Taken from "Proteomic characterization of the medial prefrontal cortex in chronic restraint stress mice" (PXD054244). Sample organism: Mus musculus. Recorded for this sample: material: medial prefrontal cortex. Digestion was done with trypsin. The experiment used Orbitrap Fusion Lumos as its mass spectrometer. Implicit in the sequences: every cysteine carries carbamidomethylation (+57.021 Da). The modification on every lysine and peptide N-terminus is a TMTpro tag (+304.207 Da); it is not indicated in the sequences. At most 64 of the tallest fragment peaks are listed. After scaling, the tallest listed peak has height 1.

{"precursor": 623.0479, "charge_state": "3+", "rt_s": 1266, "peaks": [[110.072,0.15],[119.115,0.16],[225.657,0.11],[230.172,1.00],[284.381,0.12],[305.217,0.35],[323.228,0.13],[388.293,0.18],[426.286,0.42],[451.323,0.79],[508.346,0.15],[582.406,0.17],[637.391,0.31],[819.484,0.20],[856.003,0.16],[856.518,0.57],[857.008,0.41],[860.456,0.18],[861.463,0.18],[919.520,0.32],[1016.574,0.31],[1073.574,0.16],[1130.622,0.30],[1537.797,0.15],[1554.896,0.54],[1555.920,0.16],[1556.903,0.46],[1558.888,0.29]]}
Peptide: KGGPPGQGEK
Assignment confidence: 99%
Mods: only the fixed ones; Formula: C64[13C]21H142N16[15N]6O23; Error: +4.0 ppm; Matched intensity: 33%; Bonds covered: 5 of 9; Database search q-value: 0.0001; Protein: Ribosome biogenesis regulatory protein homolog (Rrs1, Q9CYH6); Position in protein: 324-333; Protein's organism: Mus musculus; Precursor neutral mass: 1866.122 Da; Order taken from the database: P5-Q7, G8-E9
Peaks accounted for:
305.22,tag ion
426.29,b3++
451.32,y1+
637.39,y3+
919.52,y6+
1016.57,y7+
1130.62,y9+